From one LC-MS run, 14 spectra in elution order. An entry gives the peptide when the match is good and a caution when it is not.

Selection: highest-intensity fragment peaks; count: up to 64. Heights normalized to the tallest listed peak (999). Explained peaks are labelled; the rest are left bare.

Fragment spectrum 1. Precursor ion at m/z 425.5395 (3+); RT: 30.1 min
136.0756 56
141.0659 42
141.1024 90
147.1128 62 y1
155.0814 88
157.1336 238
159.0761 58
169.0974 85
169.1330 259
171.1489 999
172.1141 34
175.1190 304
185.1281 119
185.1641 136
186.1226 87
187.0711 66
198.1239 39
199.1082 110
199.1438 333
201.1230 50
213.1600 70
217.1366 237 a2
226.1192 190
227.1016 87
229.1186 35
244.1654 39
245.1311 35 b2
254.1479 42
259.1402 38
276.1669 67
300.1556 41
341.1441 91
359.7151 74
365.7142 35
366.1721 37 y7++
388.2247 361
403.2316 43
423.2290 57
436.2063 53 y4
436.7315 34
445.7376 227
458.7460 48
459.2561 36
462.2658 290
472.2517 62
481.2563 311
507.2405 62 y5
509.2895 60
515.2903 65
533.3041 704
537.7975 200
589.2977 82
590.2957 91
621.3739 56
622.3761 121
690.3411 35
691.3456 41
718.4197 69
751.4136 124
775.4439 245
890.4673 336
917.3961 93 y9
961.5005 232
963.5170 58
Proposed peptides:
* LMIDASHAN[Deamidated]SSK - weak

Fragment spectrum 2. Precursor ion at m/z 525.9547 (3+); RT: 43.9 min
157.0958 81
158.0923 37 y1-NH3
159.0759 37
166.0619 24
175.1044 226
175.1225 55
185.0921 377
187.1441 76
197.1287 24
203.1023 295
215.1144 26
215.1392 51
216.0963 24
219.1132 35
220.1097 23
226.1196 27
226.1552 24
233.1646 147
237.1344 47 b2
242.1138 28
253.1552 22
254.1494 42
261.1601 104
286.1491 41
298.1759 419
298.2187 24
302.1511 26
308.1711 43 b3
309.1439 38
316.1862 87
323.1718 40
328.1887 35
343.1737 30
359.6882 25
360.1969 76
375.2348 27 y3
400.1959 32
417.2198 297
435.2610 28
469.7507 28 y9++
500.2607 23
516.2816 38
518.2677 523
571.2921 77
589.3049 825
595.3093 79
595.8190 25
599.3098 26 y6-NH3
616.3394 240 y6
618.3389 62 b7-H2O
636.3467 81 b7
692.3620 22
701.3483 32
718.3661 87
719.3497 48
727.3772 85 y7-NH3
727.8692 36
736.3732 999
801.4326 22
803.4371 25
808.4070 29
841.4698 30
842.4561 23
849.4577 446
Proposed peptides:
* VHALAGSPPQPGSLSR with an M+2 precursor - moderate

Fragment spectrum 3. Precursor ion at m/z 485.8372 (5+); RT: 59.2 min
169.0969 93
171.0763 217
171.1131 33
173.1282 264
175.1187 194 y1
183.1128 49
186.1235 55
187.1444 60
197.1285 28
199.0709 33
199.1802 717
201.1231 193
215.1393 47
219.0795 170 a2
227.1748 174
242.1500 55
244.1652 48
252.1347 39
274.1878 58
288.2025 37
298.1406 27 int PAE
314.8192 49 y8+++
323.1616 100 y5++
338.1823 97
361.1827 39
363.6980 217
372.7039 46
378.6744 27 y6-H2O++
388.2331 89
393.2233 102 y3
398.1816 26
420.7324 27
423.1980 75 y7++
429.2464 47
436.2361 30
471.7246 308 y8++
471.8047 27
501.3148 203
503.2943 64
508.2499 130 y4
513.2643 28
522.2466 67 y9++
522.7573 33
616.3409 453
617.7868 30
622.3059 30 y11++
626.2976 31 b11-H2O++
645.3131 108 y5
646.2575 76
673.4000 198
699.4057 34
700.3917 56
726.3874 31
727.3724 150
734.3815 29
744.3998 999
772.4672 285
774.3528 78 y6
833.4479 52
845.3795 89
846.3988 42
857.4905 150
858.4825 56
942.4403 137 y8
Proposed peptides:
* DMEQHGVK[Carbamidomethyl]VTSLTPAEHDAFR - very weak
* [Carbamidomethyl]-DMEQHGVKVTSLTPAEHDAFR - very weak
* DMEQH[Carbamidomethyl]GVKVTSLTPAEHDAFR - very weak

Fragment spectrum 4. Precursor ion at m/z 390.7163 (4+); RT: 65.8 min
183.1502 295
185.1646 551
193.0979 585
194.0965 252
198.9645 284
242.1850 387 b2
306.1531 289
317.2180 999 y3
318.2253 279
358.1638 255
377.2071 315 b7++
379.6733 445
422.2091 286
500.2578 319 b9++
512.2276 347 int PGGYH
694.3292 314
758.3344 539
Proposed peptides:
* LKPGGYHVM[Oxidation]LMGLK - weak
* LKPGGYHVMLM[Oxidation]GLK - very weak

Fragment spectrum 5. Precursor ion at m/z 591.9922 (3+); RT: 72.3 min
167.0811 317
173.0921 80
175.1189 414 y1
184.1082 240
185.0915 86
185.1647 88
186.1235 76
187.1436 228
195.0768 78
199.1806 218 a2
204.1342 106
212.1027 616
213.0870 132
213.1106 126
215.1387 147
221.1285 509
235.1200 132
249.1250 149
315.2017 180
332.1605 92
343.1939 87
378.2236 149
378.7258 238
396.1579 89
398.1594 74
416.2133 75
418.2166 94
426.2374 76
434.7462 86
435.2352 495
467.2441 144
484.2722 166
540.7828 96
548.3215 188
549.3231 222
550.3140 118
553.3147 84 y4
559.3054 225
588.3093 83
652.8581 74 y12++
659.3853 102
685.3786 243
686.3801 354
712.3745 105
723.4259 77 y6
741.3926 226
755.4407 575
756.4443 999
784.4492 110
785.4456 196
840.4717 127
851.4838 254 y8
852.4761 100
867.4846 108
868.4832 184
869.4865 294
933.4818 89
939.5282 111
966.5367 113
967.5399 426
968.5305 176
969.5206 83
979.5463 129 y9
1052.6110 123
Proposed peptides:
* LLQDPDLQGAGLHQIR - moderate

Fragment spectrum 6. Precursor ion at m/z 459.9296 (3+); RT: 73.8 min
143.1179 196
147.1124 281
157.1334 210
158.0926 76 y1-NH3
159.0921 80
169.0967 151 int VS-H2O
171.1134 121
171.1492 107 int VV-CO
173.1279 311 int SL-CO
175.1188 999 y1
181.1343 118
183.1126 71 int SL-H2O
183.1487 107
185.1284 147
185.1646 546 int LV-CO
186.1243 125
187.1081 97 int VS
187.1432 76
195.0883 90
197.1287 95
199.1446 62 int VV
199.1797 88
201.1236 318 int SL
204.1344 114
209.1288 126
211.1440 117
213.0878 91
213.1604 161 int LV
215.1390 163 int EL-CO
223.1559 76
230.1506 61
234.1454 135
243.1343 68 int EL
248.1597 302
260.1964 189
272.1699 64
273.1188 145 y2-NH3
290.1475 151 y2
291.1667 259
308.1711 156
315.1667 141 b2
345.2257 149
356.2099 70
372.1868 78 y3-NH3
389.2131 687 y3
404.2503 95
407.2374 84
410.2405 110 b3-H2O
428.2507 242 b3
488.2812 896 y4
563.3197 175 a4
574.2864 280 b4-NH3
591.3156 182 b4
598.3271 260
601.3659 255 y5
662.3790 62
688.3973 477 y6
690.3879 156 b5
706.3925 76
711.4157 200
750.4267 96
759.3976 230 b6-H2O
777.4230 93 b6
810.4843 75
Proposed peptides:
* K[Carbamidomethyl]ELYVSLVVDR - weak
* [Carbamidomethyl]-KELYVSLVVDR - very weak

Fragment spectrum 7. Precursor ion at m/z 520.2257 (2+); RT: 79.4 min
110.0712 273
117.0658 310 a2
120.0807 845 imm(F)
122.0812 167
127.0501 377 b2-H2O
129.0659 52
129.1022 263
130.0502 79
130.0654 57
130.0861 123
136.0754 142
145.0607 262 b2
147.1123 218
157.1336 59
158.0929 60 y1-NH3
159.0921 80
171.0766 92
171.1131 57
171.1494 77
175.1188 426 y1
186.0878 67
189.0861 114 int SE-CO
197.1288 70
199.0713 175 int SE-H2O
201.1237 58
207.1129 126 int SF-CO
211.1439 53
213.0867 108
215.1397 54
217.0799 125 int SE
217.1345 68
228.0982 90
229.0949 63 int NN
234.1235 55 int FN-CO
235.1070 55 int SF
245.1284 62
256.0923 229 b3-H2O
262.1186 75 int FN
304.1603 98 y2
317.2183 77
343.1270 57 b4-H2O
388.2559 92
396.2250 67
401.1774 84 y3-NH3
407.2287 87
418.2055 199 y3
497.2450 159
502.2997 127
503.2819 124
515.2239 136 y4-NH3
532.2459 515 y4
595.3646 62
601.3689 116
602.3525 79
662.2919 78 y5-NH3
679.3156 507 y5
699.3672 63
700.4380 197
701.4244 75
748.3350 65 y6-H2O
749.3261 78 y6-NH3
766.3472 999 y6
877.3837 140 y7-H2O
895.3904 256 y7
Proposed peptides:
* GSESFNNER - very strong
Formula: C41H62N14O18; Precursor error: +0.2 ppm; Intensity explained: 64%

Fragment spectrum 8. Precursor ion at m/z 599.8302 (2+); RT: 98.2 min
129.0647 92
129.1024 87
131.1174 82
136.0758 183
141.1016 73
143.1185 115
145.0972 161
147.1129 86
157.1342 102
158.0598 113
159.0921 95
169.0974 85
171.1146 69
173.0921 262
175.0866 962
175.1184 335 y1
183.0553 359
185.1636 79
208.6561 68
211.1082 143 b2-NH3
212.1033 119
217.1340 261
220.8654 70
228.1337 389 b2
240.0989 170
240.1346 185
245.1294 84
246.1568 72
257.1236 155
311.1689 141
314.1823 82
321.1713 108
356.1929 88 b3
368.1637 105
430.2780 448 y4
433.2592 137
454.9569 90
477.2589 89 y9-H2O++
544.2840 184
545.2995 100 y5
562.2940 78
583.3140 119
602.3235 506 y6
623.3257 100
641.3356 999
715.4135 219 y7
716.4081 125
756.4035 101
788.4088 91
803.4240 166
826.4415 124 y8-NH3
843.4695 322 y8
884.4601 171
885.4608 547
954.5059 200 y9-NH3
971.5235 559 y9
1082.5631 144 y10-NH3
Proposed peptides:
* VQQQLGDGVVR - very strong
Formula: C50H87N17O17; Precursor error: -0.6 ppm; Intensity explained: 33%

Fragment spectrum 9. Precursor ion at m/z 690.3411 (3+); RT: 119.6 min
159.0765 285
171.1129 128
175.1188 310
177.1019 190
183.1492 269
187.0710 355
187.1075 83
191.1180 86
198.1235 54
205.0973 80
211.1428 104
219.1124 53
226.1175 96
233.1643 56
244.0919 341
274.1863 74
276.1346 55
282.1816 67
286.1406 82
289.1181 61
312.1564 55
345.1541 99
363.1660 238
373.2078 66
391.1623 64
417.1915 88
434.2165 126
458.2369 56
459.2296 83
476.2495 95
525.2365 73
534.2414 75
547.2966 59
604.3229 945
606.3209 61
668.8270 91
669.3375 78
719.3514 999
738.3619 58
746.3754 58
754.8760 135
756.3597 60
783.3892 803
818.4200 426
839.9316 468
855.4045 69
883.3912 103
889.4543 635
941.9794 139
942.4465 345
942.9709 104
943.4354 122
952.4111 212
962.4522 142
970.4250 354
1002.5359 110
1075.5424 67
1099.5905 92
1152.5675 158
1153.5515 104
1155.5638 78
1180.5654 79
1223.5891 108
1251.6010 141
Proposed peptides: unknown

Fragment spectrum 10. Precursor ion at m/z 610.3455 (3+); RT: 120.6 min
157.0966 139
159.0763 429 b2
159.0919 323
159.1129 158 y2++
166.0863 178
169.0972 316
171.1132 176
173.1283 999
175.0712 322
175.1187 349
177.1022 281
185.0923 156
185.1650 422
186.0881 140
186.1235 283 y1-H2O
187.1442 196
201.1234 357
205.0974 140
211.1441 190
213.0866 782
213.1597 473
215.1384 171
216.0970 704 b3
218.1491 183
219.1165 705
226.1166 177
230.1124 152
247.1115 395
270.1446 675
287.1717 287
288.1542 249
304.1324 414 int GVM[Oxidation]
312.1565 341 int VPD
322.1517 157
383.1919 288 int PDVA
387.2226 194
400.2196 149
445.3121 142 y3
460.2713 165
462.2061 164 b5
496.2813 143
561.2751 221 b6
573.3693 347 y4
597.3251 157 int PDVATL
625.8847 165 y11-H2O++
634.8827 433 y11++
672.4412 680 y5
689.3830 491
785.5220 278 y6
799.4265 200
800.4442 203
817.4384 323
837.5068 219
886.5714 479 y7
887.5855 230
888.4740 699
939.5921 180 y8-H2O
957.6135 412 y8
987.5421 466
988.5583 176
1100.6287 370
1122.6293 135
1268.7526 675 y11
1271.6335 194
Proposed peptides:
* SAGVM[Oxidation]VPDVATLVQKLK[Carbamidomethyl] - weak
* SAGVM[Oxidation]VPDVATLVQK[Carbamidomethyl]LK - very weak

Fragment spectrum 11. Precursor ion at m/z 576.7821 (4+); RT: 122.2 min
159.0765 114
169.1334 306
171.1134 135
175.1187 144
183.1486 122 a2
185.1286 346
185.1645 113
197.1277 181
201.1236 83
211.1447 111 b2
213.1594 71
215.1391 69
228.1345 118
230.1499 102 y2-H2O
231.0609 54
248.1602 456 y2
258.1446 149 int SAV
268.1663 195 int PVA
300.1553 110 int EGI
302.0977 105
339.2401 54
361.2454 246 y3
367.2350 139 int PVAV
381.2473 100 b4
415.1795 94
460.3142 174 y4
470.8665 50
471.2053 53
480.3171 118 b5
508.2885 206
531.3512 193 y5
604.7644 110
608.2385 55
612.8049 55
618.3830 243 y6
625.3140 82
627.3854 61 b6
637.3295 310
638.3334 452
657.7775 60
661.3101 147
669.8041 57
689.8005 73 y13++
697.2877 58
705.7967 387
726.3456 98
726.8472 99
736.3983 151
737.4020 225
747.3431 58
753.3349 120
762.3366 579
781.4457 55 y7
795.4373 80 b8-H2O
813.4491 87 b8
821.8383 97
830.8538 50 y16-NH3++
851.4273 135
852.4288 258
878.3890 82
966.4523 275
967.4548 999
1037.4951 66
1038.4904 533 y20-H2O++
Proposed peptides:
* IPVAVFEGINAGDSDYSAVITK plus a calcium ion in place of two protons (+37.947 Da), site not determined - strong

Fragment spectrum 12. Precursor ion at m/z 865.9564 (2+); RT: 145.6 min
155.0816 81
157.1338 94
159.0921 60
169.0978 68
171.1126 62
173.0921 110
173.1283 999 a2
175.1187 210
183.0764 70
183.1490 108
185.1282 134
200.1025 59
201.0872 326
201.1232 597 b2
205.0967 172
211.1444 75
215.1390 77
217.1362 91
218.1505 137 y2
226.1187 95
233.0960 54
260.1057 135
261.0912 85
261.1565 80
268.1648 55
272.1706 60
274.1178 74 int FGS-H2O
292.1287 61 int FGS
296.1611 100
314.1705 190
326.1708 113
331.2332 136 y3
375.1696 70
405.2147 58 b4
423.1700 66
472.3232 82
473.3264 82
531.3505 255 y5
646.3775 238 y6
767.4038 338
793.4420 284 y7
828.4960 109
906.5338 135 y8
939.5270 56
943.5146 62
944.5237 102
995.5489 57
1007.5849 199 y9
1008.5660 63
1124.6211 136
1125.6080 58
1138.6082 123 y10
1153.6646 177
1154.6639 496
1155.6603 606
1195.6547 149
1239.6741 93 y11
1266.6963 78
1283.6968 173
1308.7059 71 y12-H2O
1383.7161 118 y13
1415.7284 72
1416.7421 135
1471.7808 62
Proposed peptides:
* SIFGSTMTLFN[Deamidated]SILAK - very strong
Formula: C79H127N17O24S; Precursor error: +1.3 ppm; Intensity explained: 37%

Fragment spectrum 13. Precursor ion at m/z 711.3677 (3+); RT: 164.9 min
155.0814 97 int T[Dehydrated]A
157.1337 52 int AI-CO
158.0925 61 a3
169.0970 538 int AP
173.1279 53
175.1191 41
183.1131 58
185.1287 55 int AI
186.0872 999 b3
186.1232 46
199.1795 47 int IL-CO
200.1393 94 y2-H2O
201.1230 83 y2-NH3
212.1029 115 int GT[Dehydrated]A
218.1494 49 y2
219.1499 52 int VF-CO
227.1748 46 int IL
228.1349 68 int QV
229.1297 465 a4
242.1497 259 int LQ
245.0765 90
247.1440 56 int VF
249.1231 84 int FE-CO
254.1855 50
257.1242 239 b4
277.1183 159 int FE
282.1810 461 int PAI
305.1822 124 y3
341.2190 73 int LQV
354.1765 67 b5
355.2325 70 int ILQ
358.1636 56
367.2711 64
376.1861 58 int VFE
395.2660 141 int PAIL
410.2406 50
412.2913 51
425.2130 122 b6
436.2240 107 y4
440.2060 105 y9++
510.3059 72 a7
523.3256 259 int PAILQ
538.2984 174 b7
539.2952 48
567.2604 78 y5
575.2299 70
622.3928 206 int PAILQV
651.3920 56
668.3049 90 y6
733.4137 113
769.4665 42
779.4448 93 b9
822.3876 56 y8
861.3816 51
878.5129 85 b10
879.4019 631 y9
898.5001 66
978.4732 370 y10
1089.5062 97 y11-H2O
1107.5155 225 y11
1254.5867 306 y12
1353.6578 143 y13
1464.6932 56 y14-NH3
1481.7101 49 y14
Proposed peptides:
* AGGAPAILQVFEVGT[Dehydrated]ATMMSAK - moderate
* AGGAPAILQVFEVGTAT[Dehydrated]MMSAK - very weak

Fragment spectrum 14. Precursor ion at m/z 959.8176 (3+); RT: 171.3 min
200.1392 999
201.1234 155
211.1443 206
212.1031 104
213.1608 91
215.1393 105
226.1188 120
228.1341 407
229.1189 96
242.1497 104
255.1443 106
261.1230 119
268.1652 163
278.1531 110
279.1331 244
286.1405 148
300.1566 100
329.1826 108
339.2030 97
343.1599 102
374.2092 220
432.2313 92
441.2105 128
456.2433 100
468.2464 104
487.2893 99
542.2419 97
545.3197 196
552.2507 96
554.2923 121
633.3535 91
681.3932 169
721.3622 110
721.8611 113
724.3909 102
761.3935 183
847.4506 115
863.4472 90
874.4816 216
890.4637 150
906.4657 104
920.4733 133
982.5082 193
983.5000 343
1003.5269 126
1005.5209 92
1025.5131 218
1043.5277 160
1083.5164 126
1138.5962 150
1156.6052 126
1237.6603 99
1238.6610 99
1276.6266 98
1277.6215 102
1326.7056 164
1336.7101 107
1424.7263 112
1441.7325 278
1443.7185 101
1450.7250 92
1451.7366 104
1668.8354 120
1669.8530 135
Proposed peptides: no confident match

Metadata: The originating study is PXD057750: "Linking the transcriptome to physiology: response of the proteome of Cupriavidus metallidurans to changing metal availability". Sample: Cupriavidus metallidurans CH34. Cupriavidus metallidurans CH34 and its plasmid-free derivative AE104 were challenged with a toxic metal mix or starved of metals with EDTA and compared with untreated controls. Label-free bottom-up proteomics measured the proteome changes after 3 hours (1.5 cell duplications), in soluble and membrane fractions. enzyme=trypsin. Fragmentation by HCD; spectra measured on Orbitrap Exploris 480.